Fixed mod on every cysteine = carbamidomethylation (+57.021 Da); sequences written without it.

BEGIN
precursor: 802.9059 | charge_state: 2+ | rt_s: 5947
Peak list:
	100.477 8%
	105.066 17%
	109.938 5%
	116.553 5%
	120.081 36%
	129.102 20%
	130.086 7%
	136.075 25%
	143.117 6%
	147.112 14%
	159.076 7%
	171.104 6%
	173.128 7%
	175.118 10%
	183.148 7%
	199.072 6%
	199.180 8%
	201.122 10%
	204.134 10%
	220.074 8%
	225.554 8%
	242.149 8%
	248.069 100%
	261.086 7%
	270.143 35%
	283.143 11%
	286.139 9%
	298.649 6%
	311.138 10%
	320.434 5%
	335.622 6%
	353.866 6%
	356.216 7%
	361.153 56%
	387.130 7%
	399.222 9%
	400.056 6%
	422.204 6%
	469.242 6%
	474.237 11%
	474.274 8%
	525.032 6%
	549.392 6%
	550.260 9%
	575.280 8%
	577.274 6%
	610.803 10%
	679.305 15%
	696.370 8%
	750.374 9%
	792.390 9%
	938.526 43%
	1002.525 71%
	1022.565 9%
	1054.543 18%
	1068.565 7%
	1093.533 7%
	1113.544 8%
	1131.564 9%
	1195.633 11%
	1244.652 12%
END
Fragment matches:
147.11 → y1 +K
422.20 → y3 +M(+15.99)Q
550.26 → y4 +Q
679.31 → y5 +E
792.39 → y6 +I
1002.53 → y8 +PL
1131.56 → y9 +E
1244.65 → y10 +L
248.07 → b2 +SC
361.15 → b3 +I
474.24 → b4 +L
129.10 → y1-H2O
130.09 → y1-NH3
938.53 → y8-CH4SO
750.37 → y12-H2O^2+
220.07 → a2
356.22 → internal ILE
Interpretation: SCILEPLIEQM(+15.99)QK - 0.99
PTMs: oxidation on M11 | Precursor error: +1.4 ppm | Share of listed intensity explained: 49% | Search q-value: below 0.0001 | Order taken from the database: S1-C2, P6-L7, M11-Q12

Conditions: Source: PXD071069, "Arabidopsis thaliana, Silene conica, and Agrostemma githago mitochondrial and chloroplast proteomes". Sample details: organism: Arabidopsis thaliana; strain: Col-0; material: purified chloroplasts from rosette leaves; time: about 9 weeks after sowing; medium: potting mix, short day (10 h light); extract: PreOmics iST lysis, S-trap tryptic digest. The protein sample was treated with trypsin for digestion. The peptide ions were fragmented by HCD; the mass spectrometer was Q Exactive HF.